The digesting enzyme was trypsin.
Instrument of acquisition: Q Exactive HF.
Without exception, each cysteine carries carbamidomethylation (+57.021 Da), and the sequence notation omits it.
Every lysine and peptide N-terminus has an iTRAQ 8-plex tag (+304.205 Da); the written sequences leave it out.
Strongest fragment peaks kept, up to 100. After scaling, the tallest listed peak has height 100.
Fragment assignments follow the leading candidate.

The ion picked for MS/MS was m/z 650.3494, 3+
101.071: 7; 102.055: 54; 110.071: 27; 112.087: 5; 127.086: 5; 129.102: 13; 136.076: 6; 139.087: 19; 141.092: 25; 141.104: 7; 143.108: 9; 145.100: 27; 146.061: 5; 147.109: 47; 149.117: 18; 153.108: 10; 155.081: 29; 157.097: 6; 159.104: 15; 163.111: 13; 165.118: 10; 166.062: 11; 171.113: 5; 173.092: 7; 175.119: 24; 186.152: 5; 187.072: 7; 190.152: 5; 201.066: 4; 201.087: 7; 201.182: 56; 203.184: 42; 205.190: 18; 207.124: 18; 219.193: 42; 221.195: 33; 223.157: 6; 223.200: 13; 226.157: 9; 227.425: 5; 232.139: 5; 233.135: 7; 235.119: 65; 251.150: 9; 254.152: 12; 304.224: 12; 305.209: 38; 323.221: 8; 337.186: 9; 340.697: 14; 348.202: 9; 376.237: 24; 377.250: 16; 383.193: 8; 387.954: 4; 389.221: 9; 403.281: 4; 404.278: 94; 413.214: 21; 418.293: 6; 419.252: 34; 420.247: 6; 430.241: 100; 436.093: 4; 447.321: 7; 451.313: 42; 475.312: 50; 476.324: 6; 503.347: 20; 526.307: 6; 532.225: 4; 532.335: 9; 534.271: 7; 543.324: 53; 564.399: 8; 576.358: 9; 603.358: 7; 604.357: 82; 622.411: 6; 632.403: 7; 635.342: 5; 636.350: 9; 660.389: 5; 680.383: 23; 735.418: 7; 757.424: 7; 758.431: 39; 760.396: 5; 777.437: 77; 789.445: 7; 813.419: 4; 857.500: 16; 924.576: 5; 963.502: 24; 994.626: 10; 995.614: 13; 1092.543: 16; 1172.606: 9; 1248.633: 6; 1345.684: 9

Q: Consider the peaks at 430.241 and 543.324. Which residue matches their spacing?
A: The peaks are 113.083 apart, matching leucine or isoleucine (L/I) with residue mass 113.084.

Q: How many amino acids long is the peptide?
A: Length: 16 residues.

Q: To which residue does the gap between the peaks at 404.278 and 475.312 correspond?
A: Measured gap 71.034 versus residue mass 71.037: a match to alanine (A).

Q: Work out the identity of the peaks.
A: y1+ +R (175.119), y2+ +G (232.139), y4+ +PT (430.241), y5+ +L (543.324), y6+ +H (680.383), y6++ (340.697), y7+ +P (777.437), y7++ (389.221), y9+ +GE (963.502), y10+ +E (1092.543), y12+ +GV (1248.633), y13+ +P (1345.684), b1+ +V (404.278), b2+ +A (475.312), b3+ +E (604.357), b5+ +PG (758.431), b6+ +V (857.500), b9+ +EGE (1172.606), b12++ +PHL (760.396), y4-NH3+ (413.214), a2+ (447.321), a3+ (576.358), internal PGV (254.152), internal PHL (348.202), internal EPGV (383.193), Imm-E (102.055), Imm-H (110.071), Imm-R-NH3 (112.087)

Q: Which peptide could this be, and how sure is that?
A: VAEPGVEGEPHLPTGR, probability 0.99

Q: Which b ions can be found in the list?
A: b1, b2, b3, b5, b6, b9 and b12.

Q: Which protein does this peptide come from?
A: Transmembrane and coiled-coil domains 4 (TMCO4, A0A8C2NGG4), residues 14 to 29.